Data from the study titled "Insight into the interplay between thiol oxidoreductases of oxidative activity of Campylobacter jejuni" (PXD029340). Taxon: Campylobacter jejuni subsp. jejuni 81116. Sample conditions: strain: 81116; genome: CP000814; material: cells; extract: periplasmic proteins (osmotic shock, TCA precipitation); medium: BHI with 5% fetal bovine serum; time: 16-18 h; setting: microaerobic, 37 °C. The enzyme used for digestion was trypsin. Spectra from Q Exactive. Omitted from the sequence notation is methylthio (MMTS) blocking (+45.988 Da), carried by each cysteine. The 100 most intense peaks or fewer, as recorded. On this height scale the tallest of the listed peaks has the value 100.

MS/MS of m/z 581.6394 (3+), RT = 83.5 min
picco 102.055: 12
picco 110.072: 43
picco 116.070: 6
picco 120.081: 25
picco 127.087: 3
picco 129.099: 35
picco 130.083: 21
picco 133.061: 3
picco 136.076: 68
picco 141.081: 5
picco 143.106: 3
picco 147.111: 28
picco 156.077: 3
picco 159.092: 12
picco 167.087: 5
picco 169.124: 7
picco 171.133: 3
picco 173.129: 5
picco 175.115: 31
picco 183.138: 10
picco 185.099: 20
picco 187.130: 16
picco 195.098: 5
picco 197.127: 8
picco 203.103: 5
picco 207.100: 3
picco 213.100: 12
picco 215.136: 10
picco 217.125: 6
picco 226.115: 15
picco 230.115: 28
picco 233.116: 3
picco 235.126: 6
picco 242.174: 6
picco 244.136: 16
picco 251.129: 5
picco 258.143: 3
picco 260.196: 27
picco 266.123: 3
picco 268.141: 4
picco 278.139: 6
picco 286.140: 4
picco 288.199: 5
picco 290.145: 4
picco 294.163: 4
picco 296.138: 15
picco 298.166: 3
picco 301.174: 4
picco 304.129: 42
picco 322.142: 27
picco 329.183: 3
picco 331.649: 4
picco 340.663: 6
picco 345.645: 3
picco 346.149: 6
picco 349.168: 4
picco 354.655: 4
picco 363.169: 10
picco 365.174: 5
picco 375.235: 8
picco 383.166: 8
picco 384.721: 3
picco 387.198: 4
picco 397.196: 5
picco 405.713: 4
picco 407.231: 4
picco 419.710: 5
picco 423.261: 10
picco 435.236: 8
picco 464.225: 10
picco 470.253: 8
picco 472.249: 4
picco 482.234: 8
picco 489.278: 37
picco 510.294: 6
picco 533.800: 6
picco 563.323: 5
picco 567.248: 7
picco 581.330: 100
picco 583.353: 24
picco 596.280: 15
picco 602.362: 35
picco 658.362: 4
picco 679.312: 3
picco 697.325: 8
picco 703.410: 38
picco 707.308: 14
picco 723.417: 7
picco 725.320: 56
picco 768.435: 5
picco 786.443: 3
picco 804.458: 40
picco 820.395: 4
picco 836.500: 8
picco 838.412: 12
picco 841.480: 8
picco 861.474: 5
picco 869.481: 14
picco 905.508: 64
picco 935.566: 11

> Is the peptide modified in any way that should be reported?
Modifications to report: none.

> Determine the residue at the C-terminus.
Arginine, written R.

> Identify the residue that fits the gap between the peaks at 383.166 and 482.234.
Observed 99.068, residue mass 99.068, matched to valine (V).

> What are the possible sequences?
- TGHSVNEITTTINSIR - 99%

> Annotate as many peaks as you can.
- y2, 288.199
- y3, 375.235
- y4, 489.278
- y5, 602.362
- y6, 703.410
- y7, 804.458
- y8, 905.508
- b3, 296.138
- b4, 383.166
- b5, 482.234
- b6, 596.280
- b7, 725.320
- b7^2, 363.169
- b8, 838.412
- b8^2, 419.710
- y4-NH3, 472.249
- y7-H2O, 786.443
- b5-H2O, 464.225
- b7-H2O, 707.308
- b7-NH3^2, 354.655
- b8-H2O, 820.395
- a3, 268.141
- a7, 697.325
- internal-TIN, 329.183
- imm. E, 102.055
- imm. H, 110.072

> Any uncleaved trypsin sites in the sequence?
None present.